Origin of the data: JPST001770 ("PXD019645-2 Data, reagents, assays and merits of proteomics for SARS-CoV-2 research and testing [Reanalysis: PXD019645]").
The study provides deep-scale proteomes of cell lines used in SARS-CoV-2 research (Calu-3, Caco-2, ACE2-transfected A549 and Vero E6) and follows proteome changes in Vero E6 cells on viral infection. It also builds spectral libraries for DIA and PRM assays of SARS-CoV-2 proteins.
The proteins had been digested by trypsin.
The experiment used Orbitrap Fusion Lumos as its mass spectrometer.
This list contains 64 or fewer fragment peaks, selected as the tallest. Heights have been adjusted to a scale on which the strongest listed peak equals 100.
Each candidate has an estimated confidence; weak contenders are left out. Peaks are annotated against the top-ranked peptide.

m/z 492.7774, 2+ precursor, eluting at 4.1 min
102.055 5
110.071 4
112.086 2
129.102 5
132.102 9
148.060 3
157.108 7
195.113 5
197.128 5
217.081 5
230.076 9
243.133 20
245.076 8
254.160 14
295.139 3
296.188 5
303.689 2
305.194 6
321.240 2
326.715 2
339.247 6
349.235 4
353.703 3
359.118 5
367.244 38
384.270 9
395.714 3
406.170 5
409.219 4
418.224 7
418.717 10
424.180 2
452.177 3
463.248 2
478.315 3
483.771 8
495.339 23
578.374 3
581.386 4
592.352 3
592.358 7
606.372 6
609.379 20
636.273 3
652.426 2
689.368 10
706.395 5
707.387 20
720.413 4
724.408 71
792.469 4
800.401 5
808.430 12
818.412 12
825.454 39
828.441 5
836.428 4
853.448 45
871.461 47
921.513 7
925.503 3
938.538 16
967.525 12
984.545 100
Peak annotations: 132.102 -> y(1) +L; 828.441 -> y(7); 254.160 -> b(2) +RP; 367.244 -> b(3) +L; 495.339 -> b(4) +K; 609.379 -> b(5) +N; 305.194 -> b(5)^2+; 724.408 -> b(6) +D; 853.448 -> b(7) +E; 243.133 -> y(2)-18; 349.235 -> b(3)-18; 478.315 -> b(4)-17; 592.358 -> b(5)-17; 296.188 -> b(5)-18^2+; 706.395 -> b(6)-18; 707.387 -> b(6)-17; 353.703 -> b(6)-18^2+; 836.428 -> b(7)-17; 418.224 -> b(7)-18^2+; 418.717 -> b(7)-17^2+; 339.247 -> a(3); 581.386 -> a(5); 825.454 -> a(7); 483.771 -> precursor-18^2+; 984.545 -> precursor; 217.081 -> int DE-28; 230.076 -> int ND; 245.076 -> int DE; 359.118 -> int NDE; 102.055 -> E immonium; 112.086 -> R-17 immonium
Sequence: RPLKNDEL (very high, 99%)
Precursor error: +0.3 ppm; Intensity explained: 70%; Bonds covered: 7 of 7; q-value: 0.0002; Observed mass: 983.540 Da; Stretches of unproven order: none